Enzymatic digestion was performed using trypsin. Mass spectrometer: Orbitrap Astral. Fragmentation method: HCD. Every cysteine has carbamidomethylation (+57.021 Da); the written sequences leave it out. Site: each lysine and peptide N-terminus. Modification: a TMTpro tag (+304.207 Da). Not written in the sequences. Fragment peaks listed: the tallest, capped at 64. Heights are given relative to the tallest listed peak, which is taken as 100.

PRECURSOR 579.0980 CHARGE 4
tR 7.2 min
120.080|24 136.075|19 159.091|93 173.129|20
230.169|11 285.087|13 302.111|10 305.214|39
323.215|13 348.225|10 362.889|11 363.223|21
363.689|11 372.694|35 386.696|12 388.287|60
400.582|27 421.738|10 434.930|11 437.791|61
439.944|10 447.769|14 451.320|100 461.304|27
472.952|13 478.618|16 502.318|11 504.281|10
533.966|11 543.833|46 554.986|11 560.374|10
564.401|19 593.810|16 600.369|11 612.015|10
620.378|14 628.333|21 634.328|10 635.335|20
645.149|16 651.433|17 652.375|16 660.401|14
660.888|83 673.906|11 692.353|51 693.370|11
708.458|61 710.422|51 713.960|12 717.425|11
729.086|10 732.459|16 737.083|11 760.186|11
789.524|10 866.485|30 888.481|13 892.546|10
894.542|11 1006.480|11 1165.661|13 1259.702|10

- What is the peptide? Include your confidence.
  ESNGPVKVWGSIK [almost certain]

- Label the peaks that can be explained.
  imm W (159.091), cleaved tag (305.214), y5 2+ (447.769), y1 (451.320), y2 (564.401), b3 (635.335), y3 (651.433), b7-NH3 2+ (652.375), b7 2+ (660.888), b4 (692.353), y4 (708.458), b8 2+ (710.422), b11-H2O 2+ (866.485), b6 (888.481), y5 (894.542)

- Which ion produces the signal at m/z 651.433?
  At m/z 651.433 the ion is y3, which denotes the last 3 residues (SIK), charge 1+.

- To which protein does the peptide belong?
  Superoxide dismutase [Cu-Zn] (SOD1, P00441), residues 25 to 37.